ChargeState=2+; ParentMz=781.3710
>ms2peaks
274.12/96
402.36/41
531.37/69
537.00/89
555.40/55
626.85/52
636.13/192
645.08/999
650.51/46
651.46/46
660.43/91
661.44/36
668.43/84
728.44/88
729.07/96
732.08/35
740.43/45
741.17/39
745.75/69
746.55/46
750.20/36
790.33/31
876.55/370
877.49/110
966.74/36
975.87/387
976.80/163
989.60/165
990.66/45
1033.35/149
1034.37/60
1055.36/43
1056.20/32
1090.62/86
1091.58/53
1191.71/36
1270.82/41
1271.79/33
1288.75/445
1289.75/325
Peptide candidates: {"(+57.02)-TDPTTLTDEEINR": "low", "TD(+57.02)PTTLTDEEINR": "very low"}
Too few site-determining ions to place the modification firmly.
Peak labels (top candidate):
y3: 402.36
y4: 531.37
y5: 660.43
y7: 876.55
y8: 989.60
y9: 1090.62
y10: 1191.71
y11: 1288.75
y11++: 645.08
b2: 274.12
y9-H2O++: 537.00
y11-H2O: 1270.82
y11-H2O++: 636.13
b5-H2O: 555.40
b6-H2O: 668.43
y5 isotope: 661.44
y7 isotope: 877.49
y8 isotope: 990.66
y9 isotope: 1091.58
y11 isotope: 1289.75

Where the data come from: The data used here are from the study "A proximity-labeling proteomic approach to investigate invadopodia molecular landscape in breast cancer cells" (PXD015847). Derived from Homo sapiens. Sample conditions: strain: MDA-MB-231; material: cells; extract: avidin pulldown of biotinylated proteins. Peptides were generated by digestion with trypsin. The instrument was LTQ Orbitrap Velos. MS2 resolution: low (0.5 m/z tolerance).